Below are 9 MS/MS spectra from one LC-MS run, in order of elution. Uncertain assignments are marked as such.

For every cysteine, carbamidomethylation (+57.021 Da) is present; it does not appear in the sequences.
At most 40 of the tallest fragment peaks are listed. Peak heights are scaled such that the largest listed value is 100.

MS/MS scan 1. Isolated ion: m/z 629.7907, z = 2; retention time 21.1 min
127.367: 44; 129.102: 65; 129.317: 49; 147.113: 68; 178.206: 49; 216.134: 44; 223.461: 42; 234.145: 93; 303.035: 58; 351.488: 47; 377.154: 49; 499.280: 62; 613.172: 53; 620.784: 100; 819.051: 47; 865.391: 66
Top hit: QQHIEEMESK (0.90)
PTMs: none
Precursor neutral mass: 1257.567 Da
Identified fragments:
129.10 y1-H2O
147.11 y1
216.13 y2-H2O
234.15 y2
377.15 b3-NH3
620.78 p-H2O++
865.39 y7

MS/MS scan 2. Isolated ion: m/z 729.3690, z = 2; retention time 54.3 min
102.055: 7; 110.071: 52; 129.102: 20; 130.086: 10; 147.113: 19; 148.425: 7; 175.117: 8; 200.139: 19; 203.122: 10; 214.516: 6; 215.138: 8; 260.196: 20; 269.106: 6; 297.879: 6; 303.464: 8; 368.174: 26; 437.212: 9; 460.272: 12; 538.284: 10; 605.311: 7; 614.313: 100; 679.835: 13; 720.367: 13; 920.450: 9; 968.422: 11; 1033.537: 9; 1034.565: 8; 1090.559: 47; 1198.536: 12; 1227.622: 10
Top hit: VMHGLETTEAELK (0.99)
PTMs: none
Precursor neutral mass: 1456.723 Da
Identified fragments:
102.06 Imm-E
110.07 Imm-H
129.10 y1-H2O
130.09 y1-NH3
147.11 y1
203.12 a2
260.20 y2
269.11 internal MH
368.17 b3
437.21 internal HGLE
460.27 y4
538.28 b5
605.31 y11-H2O++
614.31 y11++
679.84 y12++
720.37 p-H2O++
920.45 y8
1033.54 y9
1090.56 y10
1198.54 b11
1227.62 y11

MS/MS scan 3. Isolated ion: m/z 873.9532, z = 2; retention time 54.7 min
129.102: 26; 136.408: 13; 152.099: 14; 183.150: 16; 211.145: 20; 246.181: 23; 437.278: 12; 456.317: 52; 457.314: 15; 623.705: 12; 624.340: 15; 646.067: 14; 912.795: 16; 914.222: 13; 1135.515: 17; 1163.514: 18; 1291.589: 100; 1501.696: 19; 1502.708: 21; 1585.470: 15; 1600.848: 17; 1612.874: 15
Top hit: GVVEDERGSAYQPIVK (0.90)
PTMs: none
Precursor neutral mass: 1745.892 Da
Identified fragments:
129.10 a2
183.15 internal PI-CO
211.15 internal PI
246.18 y2
456.32 y4
624.34 y11++
1291.59 b12

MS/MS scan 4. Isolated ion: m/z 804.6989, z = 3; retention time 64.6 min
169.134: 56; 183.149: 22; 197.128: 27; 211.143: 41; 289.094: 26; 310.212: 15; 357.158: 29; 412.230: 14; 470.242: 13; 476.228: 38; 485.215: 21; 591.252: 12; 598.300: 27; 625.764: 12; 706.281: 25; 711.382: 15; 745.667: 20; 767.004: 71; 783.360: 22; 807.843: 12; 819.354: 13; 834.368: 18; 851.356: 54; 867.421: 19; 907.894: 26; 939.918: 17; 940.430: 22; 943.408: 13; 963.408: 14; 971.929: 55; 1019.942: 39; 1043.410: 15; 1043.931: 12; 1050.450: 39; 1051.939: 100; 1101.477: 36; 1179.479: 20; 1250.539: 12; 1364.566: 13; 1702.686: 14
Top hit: IPVCGAISSYNAESEKDDM(+15.99)GPR (0.99)
PTMs: oxidation on M19
Precursor neutral mass: 2411.075 Da
Identified fragments:
169.13 internal PV-CO
183.15 a2
197.13 internal PV
211.14 b2
289.09 internal CGA
310.21 b3
357.16 internal PVC
412.23 y4-CH4SO
470.24 b4
476.23 y4
485.22 internal PVCGA
591.25 y5
598.30 b6
625.76 y11++
706.28 y6
711.38 b7
767.00 y21+++
783.36 p-CH4SO+++
807.84 y14++
819.35 y15-CH4SO++
834.37 y7
851.36 y15++
907.89 y16++
943.41 y17++
963.41 y8
971.93 y18++
1019.94 y19-CH4SO++
1043.41 y19-NH3++
1050.45 y9
1051.94 y19++
1101.48 y20++
1179.48 y10
1250.54 y11
1364.57 y12

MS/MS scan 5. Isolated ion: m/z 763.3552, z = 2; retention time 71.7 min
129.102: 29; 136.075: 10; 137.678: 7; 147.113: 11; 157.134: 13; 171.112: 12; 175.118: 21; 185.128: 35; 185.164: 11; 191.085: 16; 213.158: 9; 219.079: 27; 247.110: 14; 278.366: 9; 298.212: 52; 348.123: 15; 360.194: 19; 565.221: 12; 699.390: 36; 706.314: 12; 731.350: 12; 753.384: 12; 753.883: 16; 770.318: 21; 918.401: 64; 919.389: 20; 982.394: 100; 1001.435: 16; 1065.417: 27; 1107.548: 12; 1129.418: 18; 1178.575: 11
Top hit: AILVM(+15.99)PDTM(+15.99)SMER (0.55) or AILVM(+15.99)PDTMSM(+15.99)ER (0.45)
The fragments leave the site open.
Precursor neutral mass: 1524.696 Da
Identified fragments (top candidate):
157.13 a2
175.12 y1
185.13 b2
298.21 b3
348.12 internal SME
360.19 internal LVM(+15.99)
565.22 y9++
706.31 y6-CH4SO
770.32 y6
918.40 y8-CH4SO
982.39 y8
1129.42 y9

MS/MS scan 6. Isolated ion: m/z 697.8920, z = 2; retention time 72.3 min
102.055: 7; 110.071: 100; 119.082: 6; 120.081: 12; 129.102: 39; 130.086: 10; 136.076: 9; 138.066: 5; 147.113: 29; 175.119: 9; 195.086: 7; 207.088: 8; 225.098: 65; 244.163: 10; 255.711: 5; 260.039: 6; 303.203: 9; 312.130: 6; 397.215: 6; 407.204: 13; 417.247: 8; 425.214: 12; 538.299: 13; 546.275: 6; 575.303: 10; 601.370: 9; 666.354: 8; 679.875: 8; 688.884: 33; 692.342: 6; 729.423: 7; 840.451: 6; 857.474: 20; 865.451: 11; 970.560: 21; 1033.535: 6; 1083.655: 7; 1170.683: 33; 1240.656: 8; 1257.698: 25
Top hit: HSSIIQQALNGVK (0.99)
PTMs: none
Precursor neutral mass: 1393.769 Da
Identified fragments:
110.07 Imm-H
129.10 y1-H2O
130.09 y1-NH3
147.11 y1
207.09 b2-H2O
225.10 b2
303.20 y3
312.13 b3
407.20 b4-H2O
417.25 y4
425.21 b4
538.30 b5
575.30 b11++
601.37 y6
666.35 b6
688.88 p-H2O++
729.42 y7
840.45 y8-NH3
857.47 y8
865.45 b8
970.56 y9
1083.66 y10
1170.68 y11
1257.70 y12

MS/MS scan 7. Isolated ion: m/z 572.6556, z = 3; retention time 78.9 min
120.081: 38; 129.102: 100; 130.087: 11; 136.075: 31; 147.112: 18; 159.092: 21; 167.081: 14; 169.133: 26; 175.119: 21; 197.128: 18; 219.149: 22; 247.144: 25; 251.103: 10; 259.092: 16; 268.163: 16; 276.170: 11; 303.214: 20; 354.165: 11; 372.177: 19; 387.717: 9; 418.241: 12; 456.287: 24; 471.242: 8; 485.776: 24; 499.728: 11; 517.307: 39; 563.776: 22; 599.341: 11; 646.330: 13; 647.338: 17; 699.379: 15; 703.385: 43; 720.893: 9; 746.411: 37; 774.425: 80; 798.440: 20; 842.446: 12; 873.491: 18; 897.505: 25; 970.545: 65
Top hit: FKEEIVPVAWVDRK (0.99)
PTMs: none
Precursor neutral mass: 1714.945 Da
Identified fragments:
120.08 Imm-F
129.10 y1-H2O
130.09 y1-NH3
147.11 y1
159.09 Imm-W
169.13 internal VP-CO
197.13 internal VP
259.09 internal EE
268.16 internal PVA
276.17 b2
303.21 y2
354.17 internal EEI-H2O
372.18 internal EEI
387.72 y6++
418.24 y3
471.24 internal EEIV
485.78 y8++
517.31 y4
647.34 b5
703.39 y5
720.89 y12++
746.41 b6
774.43 y6
873.49 y7
970.55 y8

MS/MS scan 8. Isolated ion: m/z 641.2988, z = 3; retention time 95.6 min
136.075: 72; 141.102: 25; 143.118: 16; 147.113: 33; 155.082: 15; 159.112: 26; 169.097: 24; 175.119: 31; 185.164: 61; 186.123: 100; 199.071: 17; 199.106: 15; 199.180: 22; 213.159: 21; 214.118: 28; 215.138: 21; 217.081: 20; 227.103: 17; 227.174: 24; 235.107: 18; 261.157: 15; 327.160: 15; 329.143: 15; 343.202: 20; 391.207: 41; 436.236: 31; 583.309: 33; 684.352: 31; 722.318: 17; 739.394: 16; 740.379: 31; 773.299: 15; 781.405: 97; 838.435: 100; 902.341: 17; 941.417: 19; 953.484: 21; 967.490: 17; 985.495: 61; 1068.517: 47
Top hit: NVGSFSESEFGPTFTSTK (0.90)
PTMs: none
Precursor neutral mass: 1920.875 Da
Identified fragments:
147.11 y1
155.08 internal GP
186.12 a2
199.07 internal SE-H2O
199.11 internal PT
214.12 b2
217.08 internal SE
235.11 internal SF
391.21 y7++
436.24 y4
583.31 y5
684.35 y6
781.41 y7
838.44 y8
967.49 y9-H2O
985.50 y9

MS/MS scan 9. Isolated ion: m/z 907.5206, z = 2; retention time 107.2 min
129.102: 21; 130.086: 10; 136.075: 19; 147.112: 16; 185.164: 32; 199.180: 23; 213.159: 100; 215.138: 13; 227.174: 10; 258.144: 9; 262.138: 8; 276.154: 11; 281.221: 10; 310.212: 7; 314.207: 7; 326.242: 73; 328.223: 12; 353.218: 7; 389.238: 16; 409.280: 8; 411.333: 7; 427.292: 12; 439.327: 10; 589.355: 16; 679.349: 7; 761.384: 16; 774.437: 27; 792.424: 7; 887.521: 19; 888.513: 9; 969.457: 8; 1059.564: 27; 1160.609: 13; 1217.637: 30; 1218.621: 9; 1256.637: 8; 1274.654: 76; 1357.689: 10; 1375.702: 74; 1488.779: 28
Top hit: LVIITGGTGDLGQSIIEK (0.99)
PTMs: none
Precursor neutral mass: 1813.027 Da
Identified fragments:
129.10 y1-H2O
130.09 y1-NH3
147.11 y1
185.16 a2
199.18 internal II-CO
213.16 b2
215.14 internal IT
227.17 internal II
258.14 y2-H2O
276.15 y2
310.21 internal IIT-H2O
314.21 internal SII
326.24 b3
328.22 internal IIT
389.24 y3
411.33 a4
427.29 internal VIIT
439.33 b4
589.36 y5
679.35 y14-H2O++
774.44 y7
887.52 y8
1059.56 y10
1160.61 y11
1217.64 y12
1256.64 y13-H2O
1274.65 y13
1357.69 y14-H2O
1375.70 y14
1488.78 y15

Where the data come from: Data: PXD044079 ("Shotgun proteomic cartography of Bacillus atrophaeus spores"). The sample analysed here came from Bacillus atrophaeus ATCC 9372. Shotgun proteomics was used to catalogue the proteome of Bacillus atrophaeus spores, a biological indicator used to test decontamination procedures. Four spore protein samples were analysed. Recorded for this sample: strain: ATCC 9372; material: spores; extract: SDS-PAGE single band, trypsin digest. The digest was prepared with trypsin. MS instrument: Q Exactive HF.